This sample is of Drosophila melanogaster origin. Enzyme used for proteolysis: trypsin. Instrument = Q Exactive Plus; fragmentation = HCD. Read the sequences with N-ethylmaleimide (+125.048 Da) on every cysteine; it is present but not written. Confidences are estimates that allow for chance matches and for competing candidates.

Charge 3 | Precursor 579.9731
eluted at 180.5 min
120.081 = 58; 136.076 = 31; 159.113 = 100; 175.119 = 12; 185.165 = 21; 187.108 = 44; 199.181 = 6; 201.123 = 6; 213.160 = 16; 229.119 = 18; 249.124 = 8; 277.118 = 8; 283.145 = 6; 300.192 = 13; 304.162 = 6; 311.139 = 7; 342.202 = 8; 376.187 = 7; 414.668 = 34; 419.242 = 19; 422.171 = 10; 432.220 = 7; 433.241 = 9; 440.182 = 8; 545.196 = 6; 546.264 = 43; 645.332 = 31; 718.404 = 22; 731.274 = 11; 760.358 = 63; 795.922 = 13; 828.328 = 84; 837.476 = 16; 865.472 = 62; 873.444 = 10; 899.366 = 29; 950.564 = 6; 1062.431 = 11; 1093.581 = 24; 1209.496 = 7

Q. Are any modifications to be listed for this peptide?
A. No modification to report.

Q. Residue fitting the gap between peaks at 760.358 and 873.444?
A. The residue matching the gap of 113.086 is leucine or isoleucine (L/I), residue mass 113.084.

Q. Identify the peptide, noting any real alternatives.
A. FGIRPFFIDVNQER
Match confidence: near certain

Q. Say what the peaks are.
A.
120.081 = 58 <imm F>; 136.076 = 31 <unassigned>; 159.113 = 100 <unassigned>; 175.119 = 12 <y1>; 185.165 = 21 <unassigned>; 187.108 = 44 <unassigned>; 199.181 = 6 <unassigned>; 201.123 = 6 <internal ID-CO>; 213.160 = 16 <unassigned>; 229.119 = 18 <internal ID>; 249.124 = 8 <unassigned>; 277.118 = 8 <unassigned>; 283.145 = 6 <unassigned>; 300.192 = 13 <unassigned>; 304.162 = 6 <y2>; 311.139 = 7 <unassigned>; 342.202 = 8 <unassigned>; 376.187 = 7 <internal FID>; 414.668 = 34 <unassigned>; 419.242 = 19 <unassigned>; 422.171 = 10 <unassigned>; 432.220 = 7 <y3>; 433.241 = 9 <b7++>; 440.182 = 8 <unassigned>; 545.196 = 6 <unassigned>; 546.264 = 43 <y4>; 645.332 = 31 <y5>; 718.404 = 22 <b6>; 731.274 = 11 <unassigned>; 760.358 = 63 <y6>; 795.922 = 13 <y13++>; 828.328 = 84 <unassigned>; 837.476 = 16 <a7>; 865.472 = 62 <b7>; 873.444 = 10 <y7>; 899.366 = 29 <unassigned>; 950.564 = 6 <unassigned>; 1062.431 = 11 <unassigned>; 1093.581 = 24 <b9>; 1209.496 = 7 <unassigned>

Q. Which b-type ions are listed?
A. b6, b7 and b9.

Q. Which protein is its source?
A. Midasin (Dmel\CG13185, A8DYB0), residues 1751 to 1764; it is shared, with other genes numbering 1.